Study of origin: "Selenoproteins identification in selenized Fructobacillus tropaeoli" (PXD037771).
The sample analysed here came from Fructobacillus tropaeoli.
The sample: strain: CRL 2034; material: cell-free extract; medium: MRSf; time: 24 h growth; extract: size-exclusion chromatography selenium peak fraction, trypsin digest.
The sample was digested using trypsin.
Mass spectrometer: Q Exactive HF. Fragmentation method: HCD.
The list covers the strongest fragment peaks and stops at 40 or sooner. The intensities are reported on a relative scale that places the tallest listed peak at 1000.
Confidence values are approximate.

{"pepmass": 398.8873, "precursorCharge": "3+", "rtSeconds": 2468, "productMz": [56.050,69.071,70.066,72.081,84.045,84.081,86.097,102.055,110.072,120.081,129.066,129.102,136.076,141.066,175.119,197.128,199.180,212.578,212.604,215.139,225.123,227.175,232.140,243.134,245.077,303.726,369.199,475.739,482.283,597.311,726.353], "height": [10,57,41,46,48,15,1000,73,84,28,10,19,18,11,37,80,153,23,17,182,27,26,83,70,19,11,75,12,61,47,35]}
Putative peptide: IIELEDLHGR
Probability: 99%
Could also be: none in contention
Molecular formula: C52H87N15O17; Share of listed intensity explained: 84%; Bond coverage: 7 of 9; Protein: Adenine phosphoribosyltransferase (apt, A0A3F3GYN1); Protein positions: 151-160; Specificity: one end was not made by the enzyme; Residues whose order the peaks leave open: E3-L4
Annotation: 84.05: E-18 immonium, 86.10: L/I immonium, 102.06: E immonium, 110.07: H immonium, 175.12: y1, 199.18: a2, 215.14: internal IE-28, 225.12: internal IE-18, 227.18: b2, 232.14: y2, 243.13: internal IE, 245.08: internal ED, 369.20: y3, 475.74: y8-18^2, 482.28: y4, 597.31: y5, 726.35: y6